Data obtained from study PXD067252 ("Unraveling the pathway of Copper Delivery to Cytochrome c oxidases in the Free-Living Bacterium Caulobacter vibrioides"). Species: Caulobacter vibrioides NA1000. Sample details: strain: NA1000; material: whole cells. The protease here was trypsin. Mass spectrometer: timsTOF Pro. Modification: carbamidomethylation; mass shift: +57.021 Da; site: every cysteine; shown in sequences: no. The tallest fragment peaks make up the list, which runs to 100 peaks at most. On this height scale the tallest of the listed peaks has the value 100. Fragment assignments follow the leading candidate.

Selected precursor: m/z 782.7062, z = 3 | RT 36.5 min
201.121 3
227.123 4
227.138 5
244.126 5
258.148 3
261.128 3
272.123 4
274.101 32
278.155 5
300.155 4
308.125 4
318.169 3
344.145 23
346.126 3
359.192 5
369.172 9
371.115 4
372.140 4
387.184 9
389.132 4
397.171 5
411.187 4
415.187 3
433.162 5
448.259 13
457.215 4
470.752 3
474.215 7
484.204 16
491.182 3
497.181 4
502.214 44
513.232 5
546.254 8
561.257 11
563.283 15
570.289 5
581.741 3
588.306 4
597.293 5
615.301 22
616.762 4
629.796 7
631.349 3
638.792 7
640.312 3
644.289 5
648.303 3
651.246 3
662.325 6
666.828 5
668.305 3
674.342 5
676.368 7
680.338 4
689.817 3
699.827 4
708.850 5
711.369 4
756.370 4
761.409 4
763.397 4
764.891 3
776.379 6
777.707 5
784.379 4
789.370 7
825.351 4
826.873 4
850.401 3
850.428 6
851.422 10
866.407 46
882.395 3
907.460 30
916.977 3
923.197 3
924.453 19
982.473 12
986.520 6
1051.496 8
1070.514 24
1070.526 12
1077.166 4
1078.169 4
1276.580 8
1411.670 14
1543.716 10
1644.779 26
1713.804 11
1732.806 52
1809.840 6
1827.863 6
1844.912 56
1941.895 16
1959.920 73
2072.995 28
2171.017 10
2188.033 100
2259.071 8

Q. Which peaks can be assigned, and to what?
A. 201.12 internal LS | 261.13 y2-17 | 274.10 b3 | 278.16 y2 | 300.16 internal ADL | 308.13 internal YGS | 344.15 internal DLD | 346.13 internal TED | 359.19 a4 | 369.17 b4-18 | 387.18 b4 | 448.26 y4 | 474.22 a5 | 484.20 b5-18 | 502.21 b5 | 546.25 y5-17 | 563.28 y5 | 597.29 b6-18 | 615.30 b6 | 629.80 b12-18^2 | 638.79 b12^2 | 676.37 y6 | 763.40 y7 | 826.87 b16-18^2 | 850.43 y8 | 866.41 y16^2 | 907.46 y9 | 1070.51 y10 | 1276.58 b12 | 1543.72 y14 | 1644.78 y15 | 1713.80 y16-18 | 1827.86 y17-17 | 1844.91 y17 | 1941.90 y18-18 | 1959.92 y18 | 2073.00 y19 | 2171.02 y20-17 | 2188.03 y20 | 2259.07 y21

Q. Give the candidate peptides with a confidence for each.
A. SADLDLSTEDKTYGSSIDAVMK
Assignment confidence: almost certain, 99%

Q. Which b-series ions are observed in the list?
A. b3, b4, b5, b6 and b12.

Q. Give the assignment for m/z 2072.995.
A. Ion y19 is the peak at m/z 2072.995: the last 19 residues (LDLSTEDKTYGSSIDAVMK), charge 1+.

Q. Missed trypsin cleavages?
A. The count is 1, after K11.

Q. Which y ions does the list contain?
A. y2, y4, y5, y6, y7, y8, y9, y10, y14, y15, y16, y17, y18, y19, y20 and y21.